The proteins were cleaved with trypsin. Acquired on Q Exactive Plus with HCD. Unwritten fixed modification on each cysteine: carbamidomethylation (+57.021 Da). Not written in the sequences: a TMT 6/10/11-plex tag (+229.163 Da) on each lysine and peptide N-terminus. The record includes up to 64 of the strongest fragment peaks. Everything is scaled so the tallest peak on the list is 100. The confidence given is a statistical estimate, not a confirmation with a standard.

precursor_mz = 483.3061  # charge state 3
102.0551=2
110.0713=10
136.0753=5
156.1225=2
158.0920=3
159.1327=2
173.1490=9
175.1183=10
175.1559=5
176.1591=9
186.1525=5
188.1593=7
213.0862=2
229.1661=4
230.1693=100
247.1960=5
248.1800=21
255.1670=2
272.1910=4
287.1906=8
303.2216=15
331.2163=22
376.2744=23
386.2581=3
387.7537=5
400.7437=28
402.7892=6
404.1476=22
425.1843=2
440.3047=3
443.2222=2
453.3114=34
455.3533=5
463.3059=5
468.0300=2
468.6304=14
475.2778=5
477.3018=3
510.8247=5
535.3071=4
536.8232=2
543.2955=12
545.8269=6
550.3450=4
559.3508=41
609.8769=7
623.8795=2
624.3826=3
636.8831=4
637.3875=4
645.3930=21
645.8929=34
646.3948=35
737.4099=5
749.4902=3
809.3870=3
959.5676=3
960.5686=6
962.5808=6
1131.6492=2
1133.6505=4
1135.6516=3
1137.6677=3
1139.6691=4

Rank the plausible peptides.
TPDTAKK, fairly confident, 95%

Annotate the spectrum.
376.2744  y1
402.7892  y3(2+)
453.3114  y4(2+)
510.8247  y5(2+)
559.3508  y6(2+)
331.2163  b1
543.2955  b3
536.8232  b6(2+)
550.3450  y6-H2O(2+)
303.2216  a1
477.3018  precursor-H2O(3+)
230.1693  whole tag